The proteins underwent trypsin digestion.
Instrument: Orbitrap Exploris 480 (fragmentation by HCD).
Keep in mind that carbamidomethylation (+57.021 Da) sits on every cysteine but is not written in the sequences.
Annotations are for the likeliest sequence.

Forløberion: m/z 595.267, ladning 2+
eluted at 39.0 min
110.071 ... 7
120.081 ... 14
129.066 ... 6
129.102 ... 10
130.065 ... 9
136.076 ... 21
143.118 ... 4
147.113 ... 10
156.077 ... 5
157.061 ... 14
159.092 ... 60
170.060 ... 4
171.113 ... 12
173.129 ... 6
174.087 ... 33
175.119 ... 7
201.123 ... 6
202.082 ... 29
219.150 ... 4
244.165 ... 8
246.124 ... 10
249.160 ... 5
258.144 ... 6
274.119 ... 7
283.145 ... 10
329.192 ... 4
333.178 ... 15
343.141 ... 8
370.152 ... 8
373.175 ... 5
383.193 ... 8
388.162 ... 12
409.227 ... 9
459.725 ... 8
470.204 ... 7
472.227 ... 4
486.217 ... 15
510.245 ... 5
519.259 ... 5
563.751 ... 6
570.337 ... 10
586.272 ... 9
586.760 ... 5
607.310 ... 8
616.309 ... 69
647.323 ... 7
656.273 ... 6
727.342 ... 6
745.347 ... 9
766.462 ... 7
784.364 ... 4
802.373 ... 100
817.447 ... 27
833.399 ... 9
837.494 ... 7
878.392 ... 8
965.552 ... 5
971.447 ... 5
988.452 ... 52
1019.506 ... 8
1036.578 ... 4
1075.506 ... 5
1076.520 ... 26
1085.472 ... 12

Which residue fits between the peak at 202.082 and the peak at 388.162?
The separation is 186.080, consistent with tryptophan (W) at residue mass 186.079.

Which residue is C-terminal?
K = lysine.

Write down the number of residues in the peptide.
It has 10 residues.

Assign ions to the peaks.
mz,ion
147.113,y(1) +K
333.178,y(3) +GE
519.259,y(4) +W
616.309,y(5) +P
745.347,y(6) +E
802.373,y(7) +G
988.452,y(8) +W
202.082,b(2) +NS
388.162,b(3) +W
129.102,y(1)-18
258.144,y(2)-18
727.342,y(6)-18
784.364,y(7)-18
486.217,y(8)-17(2+)
370.152,b(3)-18
174.087,a(2)
586.760,precursor-17(2+)
246.124,SW-28 internal
274.119,SW internal
470.204,WGEP internal
159.092,W immonium

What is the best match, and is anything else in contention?
NSWGEPWGEK
How sure: 99%

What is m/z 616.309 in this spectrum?
The peak at m/z 616.309 is the ion y(5), which here means the last 5 residues (PWGEK), charge 1+.

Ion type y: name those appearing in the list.
y1, y3, y4, y5, y6, y7 and y8.

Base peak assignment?
That's y(7) at m/z 802.373, in other words the last 7 residues (GEPWGEK), charge 1+.